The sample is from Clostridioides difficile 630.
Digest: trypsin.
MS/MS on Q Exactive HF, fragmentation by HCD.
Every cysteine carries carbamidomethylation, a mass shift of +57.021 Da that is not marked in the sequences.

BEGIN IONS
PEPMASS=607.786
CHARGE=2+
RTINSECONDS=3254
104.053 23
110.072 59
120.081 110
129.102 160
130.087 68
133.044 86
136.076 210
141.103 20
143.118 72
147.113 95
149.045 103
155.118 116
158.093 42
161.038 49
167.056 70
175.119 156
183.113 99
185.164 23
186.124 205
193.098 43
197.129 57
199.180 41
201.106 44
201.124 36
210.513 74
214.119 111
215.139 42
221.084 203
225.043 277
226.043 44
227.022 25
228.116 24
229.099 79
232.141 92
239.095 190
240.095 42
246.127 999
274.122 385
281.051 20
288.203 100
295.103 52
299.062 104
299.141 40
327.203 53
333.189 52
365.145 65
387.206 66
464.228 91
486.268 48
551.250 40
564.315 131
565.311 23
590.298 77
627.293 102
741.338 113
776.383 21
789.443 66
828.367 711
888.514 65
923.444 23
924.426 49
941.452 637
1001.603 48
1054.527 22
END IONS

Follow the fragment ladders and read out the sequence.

The precursor ion (m/z 607.786, charge 2+) has a neutral mass of 1213.557 Da.

y series, read from the C-terminus, starting from water plus a proton (19.018):
y1 175.119: +156.101 = R
y2 232.141: +57.022 = G
y3 333.189: +101.048 = T
y4 464.228: +131.039 = M
y5 627.293: +163.065 = Y
y6 741.338: +114.045 = N
y7 828.367: +87.029 = S
y8 941.452: +113.085 = L/I
y9 1054.527: +113.075 = L/I
Step from the last y ion to MH+: 160.04 = C(+57.02)

Stepping through the b ions from the N-terminus, beginning from a proton (1.007):
b2 274.122: +273.115 = maybe C(+57.02) + L/I, or S + W; order not shown
b3 387.206: +113.084 = L/I

Peptide match CLISNYMTGR; calc. mass 1213.558 Da. The steps do not tell L from I, so the letters chosen there are not shown by the ladders.

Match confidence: 99%
Peak assignments: 104.053 [M immonium]; 133.044 [a1]; 136.076 [Y immonium]; 158.093 [y1-NH3]; 175.119 [y1]; 183.113 [IS-H2O internal]; 201.124 [IS internal]; 232.141 [y2]; 246.127 [a2]; 274.122 [b2]; 333.189 [y3]; 365.145 [SNY internal]; 387.206 [b3]; 464.228 [y4]; 627.293 [y5]; 741.338 [y6]; 828.367 [y7]; 923.444 [y8-H2O]; 924.426 [y8-NH3]; 941.452 [y8]; 1054.527 [y9]